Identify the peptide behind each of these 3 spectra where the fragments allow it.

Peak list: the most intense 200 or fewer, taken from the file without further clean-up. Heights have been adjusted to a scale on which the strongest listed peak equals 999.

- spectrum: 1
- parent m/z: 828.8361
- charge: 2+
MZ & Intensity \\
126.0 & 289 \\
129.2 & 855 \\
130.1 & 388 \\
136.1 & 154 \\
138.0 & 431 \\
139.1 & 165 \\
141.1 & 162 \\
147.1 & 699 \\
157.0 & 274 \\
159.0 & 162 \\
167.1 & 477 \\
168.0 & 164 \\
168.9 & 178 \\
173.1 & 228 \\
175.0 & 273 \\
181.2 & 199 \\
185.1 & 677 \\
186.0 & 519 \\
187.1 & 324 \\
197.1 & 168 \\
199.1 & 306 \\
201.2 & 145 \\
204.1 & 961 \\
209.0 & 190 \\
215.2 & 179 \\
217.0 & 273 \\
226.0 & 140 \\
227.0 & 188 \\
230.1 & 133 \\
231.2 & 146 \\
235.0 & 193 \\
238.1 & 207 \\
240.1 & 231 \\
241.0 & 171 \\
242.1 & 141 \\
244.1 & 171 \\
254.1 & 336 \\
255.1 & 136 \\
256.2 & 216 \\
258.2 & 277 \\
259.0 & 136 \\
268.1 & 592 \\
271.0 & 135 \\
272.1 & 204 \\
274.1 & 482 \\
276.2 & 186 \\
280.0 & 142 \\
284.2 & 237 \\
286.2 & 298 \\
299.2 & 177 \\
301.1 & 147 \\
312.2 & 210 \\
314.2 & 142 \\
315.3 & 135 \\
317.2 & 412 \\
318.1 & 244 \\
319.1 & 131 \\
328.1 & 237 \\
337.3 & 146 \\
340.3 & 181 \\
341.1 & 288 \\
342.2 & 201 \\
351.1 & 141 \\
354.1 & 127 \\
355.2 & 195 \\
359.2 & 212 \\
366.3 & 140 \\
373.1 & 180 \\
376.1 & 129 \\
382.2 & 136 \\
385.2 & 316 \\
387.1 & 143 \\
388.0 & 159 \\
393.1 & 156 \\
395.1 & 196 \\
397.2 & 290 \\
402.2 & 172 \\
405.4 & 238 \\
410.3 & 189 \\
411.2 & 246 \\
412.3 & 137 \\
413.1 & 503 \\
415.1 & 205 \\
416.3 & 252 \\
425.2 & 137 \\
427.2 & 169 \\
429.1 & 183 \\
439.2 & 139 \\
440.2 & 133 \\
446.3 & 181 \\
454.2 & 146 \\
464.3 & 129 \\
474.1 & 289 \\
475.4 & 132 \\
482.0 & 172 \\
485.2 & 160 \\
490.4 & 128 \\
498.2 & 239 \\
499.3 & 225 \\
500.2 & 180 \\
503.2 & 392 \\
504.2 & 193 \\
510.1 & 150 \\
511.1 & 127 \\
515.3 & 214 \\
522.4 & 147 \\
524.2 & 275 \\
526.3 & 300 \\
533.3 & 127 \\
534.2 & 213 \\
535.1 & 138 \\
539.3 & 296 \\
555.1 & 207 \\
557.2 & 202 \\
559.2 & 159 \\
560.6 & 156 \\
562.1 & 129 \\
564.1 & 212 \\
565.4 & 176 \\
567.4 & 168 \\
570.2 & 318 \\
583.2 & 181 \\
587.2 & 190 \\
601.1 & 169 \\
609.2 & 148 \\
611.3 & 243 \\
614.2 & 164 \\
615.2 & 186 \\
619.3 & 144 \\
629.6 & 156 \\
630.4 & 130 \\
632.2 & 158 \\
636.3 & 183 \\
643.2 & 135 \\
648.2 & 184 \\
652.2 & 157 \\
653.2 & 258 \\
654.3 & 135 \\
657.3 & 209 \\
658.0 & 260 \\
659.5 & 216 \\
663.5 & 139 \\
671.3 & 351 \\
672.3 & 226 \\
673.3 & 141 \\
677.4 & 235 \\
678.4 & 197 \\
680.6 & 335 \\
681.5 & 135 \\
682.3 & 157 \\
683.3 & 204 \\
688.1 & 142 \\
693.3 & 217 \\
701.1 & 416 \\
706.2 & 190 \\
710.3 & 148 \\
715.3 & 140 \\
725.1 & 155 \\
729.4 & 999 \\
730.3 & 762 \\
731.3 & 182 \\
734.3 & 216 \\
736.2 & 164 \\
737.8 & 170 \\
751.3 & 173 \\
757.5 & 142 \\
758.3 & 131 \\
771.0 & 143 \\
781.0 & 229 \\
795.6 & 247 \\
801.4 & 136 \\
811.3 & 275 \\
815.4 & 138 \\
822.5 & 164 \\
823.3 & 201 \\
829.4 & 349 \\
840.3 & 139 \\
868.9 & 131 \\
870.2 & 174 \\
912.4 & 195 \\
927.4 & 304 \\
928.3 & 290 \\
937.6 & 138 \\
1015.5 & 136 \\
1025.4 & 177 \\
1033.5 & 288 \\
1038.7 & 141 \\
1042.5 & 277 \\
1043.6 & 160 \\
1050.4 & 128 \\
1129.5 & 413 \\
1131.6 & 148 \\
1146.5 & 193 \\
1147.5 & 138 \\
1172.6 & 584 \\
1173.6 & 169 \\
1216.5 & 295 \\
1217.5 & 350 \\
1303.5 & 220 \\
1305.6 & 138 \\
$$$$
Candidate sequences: {"GTPSSSDS(+79.97)EPEGELGK": "fairly high", "GTPSSS(+79.97)DSEPEGELGK": "very low"}
PTMs: phosphorylation on S8
Cleavages seen: 8 of 15
Protein: Hepatoma-derived growth factor-related protein 2 (Hdgfl2, Q3UMU9)
Fragment matches (top candidate):
y1-H2O	129.2
y1	147.1
b2	159.0
y2	204.1
b3-H2O	238.1
y3-H2O	299.2
y3	317.2
a5	402.2
y4	446.3
y5	503.2
b7 or y6	632.2
y7	729.4
y9-H3PO4 or b10-H3PO4	927.4
y9	1025.4
y10-H3PO4	1042.5
y10-H3PO4 M+1	1043.6
y11-H3PO4	1129.5
y12-H3PO4	1216.5
y13-H3PO4	1303.5

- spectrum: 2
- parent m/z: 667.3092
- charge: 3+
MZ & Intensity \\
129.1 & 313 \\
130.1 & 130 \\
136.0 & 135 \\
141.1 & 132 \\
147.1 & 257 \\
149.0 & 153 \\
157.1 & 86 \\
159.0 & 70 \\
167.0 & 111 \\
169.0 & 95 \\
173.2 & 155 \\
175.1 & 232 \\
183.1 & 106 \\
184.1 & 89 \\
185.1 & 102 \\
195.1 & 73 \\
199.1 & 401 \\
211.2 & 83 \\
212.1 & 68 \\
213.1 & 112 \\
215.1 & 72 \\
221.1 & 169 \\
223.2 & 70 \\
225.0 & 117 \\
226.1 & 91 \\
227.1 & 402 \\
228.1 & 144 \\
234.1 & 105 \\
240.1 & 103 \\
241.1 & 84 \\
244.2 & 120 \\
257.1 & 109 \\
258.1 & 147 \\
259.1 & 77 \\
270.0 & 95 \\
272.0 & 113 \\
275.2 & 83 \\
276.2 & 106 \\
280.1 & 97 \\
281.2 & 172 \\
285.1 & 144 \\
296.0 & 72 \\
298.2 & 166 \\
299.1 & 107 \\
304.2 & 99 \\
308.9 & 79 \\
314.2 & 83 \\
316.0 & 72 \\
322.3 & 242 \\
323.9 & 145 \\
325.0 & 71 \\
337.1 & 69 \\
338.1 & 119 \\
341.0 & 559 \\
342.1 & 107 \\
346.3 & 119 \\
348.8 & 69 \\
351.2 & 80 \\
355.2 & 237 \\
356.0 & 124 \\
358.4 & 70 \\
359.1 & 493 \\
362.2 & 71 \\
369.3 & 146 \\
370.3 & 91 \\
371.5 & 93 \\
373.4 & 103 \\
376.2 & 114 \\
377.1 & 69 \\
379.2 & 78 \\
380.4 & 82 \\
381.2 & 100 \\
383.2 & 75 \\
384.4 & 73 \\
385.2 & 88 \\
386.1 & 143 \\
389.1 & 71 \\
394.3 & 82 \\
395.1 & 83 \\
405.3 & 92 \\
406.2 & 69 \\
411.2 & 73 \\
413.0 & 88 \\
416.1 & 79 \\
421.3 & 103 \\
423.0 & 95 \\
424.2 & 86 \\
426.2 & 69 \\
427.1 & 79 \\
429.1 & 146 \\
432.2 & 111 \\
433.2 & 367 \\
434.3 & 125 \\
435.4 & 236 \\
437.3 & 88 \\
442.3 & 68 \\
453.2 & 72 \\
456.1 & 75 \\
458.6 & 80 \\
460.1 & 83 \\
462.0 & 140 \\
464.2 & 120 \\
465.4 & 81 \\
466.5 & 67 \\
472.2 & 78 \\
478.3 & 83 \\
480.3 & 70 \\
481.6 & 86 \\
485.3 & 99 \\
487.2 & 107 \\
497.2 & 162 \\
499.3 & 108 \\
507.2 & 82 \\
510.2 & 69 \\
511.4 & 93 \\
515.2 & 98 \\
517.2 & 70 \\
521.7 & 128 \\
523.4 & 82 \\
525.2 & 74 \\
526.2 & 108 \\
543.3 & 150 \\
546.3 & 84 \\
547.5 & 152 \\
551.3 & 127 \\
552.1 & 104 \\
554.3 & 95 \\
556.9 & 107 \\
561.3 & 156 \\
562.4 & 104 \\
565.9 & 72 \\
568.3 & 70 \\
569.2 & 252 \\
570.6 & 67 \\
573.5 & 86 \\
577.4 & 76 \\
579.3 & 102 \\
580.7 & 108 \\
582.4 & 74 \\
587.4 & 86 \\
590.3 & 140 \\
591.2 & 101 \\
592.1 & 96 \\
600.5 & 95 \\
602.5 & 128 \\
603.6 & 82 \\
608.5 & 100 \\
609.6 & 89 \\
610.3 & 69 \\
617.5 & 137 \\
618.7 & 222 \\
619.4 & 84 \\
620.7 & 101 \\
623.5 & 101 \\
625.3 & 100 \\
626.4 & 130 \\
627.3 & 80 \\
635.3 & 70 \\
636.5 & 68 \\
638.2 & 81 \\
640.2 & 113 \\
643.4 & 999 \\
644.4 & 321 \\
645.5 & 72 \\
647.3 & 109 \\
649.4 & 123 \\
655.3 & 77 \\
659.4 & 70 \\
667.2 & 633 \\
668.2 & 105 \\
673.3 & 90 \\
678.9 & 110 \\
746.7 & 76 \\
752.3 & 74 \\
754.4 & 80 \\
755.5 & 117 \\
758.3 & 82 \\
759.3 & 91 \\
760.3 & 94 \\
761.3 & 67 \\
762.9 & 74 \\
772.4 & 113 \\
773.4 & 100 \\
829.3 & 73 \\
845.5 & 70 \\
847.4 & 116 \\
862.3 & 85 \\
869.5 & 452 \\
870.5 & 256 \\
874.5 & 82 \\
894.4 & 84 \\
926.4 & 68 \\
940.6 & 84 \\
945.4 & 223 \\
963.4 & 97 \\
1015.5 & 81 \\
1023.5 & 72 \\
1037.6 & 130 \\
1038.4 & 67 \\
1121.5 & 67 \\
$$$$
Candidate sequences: {"SSTPSHGQT(+79.97)PAPEPISAQK": "low", "SSTPS(+79.97)HGQTPAPEPISAQK": "very low", "SST(+79.97)PSHGQTPAPEPISAQK": "very low"}
Protein: B-cell CLL/lymphoma 9 protein (Bcl9, Q9D219)
Fragment matches (top candidate):
y1-H2O	129.1
y1 or a2	147.1
b2-H2O	157.1
b2	175.1
y2-H2O	257.1
b3-H2O or y2-NH3	258.1
y2	275.2
b4-H2O	355.2
y4	433.2
y4 M+1	434.3
b11-H3PO4^2	517.2
y5	546.3
b12-H3PO4^2	565.9
b6-H2O	579.3
y6	643.4
y6 M+1	644.4
y7-H2O or a8	754.4
y7	772.4
y8	869.5
y8 M+1	870.5
y9	940.6
b9	963.4
y10	1037.6
y10 M+1	1038.4

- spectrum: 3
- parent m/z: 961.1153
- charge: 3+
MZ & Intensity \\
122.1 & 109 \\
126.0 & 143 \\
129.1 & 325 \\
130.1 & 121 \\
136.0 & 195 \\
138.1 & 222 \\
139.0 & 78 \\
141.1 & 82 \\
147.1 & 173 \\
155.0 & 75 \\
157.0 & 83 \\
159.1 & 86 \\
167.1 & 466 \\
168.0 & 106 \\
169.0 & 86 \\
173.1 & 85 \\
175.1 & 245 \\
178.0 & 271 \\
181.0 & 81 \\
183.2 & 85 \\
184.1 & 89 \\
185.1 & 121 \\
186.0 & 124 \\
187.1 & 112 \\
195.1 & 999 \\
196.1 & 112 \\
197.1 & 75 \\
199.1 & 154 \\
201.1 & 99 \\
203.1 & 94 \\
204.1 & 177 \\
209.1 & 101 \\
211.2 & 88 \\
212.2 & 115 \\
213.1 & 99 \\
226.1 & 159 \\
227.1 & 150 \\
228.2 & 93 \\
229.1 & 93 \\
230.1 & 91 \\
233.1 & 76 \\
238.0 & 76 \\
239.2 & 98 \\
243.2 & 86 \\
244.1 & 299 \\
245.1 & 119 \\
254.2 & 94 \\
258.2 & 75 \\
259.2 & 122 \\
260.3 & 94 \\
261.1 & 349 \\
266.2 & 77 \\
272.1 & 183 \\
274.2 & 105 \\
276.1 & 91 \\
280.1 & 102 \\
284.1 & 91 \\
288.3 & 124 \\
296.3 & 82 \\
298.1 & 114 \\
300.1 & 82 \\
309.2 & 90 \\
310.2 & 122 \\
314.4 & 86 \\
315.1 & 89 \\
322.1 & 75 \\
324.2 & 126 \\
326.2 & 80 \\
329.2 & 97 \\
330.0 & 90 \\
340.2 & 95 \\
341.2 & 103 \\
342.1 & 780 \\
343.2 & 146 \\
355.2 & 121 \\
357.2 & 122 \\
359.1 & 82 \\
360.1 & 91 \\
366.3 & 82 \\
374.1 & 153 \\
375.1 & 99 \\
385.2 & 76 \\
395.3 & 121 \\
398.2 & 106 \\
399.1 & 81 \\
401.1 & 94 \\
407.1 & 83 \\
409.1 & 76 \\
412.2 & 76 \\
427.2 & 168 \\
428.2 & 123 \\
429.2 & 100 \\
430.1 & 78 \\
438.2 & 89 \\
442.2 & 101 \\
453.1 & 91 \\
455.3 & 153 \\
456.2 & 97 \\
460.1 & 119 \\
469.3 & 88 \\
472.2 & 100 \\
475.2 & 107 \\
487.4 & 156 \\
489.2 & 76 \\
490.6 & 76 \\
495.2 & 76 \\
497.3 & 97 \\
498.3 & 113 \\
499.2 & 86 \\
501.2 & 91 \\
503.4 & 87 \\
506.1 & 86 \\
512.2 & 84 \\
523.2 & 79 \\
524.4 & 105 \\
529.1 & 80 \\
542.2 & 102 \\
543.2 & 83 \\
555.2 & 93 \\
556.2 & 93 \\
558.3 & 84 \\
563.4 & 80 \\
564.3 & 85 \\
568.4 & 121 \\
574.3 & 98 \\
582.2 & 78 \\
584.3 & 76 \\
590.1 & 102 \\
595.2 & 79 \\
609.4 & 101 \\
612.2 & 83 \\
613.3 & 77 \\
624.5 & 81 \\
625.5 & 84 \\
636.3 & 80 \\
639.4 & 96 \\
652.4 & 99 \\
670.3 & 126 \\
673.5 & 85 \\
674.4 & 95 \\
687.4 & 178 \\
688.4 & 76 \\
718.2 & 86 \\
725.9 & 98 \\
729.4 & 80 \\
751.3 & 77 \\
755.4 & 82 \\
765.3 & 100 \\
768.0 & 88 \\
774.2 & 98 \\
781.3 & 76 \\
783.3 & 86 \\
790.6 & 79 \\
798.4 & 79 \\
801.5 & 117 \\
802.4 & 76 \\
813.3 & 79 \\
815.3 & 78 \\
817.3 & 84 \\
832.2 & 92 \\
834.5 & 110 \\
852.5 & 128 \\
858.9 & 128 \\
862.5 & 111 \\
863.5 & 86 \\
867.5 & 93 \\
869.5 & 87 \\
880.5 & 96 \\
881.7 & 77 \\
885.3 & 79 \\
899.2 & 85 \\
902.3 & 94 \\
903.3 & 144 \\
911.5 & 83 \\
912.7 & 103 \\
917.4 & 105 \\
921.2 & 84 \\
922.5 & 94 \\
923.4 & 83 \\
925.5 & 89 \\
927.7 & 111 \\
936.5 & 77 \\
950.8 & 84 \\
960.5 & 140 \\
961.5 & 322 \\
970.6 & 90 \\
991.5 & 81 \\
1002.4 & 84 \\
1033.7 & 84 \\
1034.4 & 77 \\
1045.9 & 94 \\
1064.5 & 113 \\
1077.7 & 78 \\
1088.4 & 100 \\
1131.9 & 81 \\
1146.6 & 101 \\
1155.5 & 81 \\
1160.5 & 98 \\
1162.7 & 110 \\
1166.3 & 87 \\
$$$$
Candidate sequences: unassigned

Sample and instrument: Organism: Mus musculus. For these measurements the instrument was Orbitrap Fusion Lumos. Fragment m/z values are accurate only to about 0.5.